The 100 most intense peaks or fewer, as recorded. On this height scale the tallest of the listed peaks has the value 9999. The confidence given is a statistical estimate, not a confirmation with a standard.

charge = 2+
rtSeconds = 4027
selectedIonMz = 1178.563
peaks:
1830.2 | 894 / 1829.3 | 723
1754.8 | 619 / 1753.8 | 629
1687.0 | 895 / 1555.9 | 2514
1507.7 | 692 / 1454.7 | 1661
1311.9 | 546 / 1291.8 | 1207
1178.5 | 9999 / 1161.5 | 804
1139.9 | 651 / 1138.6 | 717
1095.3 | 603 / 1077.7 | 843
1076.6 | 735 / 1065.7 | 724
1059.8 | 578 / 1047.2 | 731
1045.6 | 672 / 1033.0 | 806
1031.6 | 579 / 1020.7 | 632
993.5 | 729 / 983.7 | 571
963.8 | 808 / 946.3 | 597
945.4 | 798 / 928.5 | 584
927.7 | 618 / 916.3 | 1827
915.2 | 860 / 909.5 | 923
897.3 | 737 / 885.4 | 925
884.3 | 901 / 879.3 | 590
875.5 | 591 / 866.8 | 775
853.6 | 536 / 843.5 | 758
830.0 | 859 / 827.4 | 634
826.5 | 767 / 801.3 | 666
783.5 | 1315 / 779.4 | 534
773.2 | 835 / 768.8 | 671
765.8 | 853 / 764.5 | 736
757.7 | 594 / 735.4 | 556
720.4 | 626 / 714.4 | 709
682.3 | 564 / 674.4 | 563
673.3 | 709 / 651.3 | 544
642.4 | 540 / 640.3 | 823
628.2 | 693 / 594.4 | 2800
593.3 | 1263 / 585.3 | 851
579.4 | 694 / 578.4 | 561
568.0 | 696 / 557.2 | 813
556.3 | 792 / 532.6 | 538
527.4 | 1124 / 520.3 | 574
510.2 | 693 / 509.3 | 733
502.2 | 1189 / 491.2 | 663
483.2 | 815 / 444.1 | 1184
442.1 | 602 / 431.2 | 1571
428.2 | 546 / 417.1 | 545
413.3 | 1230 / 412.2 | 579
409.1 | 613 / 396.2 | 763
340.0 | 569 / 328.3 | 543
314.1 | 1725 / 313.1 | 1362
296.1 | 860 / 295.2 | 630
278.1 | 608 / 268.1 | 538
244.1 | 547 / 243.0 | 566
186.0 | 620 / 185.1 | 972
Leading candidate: ELDPTNMTYITNQAAVYFEK(+8)
Confidence in the match: secure, 99%
Mods: a heavy SILAC label on K20; Molecular formula: C99[13C]6H158N22[15N]2O35S; Calculated mass: 2355.1184 Da; Protein match: Stress-induced-phosphoprotein 1 (STIP1, P31948); Residues: 253-272; Measured neutral mass: 2355.111 Da; Residues whose order the peaks leave open: E1-L2, D3-T5, I10-T11, N12-A14, A15-V16, F18-K20
Peak labels: 243.0 b2, 431.2 y3, 556.3 b5, 594.4 y4, 642.4 a6, 764.5 y6, 773.2 a7, 783.5 b7-H2O, 801.3 b7, 884.3 b8-H2O, 885.4 b8-NH3, 1065.7 b9, 1077.7 y9, 1161.5 b10-NH3 or y10-NH3, 1291.8 y11, 1454.7 y12, 1555.9 y13, 1687.0 y14

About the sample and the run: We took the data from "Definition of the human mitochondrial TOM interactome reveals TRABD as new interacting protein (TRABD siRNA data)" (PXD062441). Organism: Homo sapiens. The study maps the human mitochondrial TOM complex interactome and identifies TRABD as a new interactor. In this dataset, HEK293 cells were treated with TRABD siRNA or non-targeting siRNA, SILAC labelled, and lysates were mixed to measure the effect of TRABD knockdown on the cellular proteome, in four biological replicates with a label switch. Recorded for this sample: strain: HEK293 Flp-In T-REx; material: whole cell lysate; medium: SILAC DMEM high glucose with 10% dialyzed FBS; time: 72 h after siRNA transfection; silac mix: TRABD siRNA versus non-targeting siRNA. enzyme=trypsin. MS2 spectra: HCD, acquired on Orbitrap Ascend. MS2 resolution: low (0.5 m/z tolerance).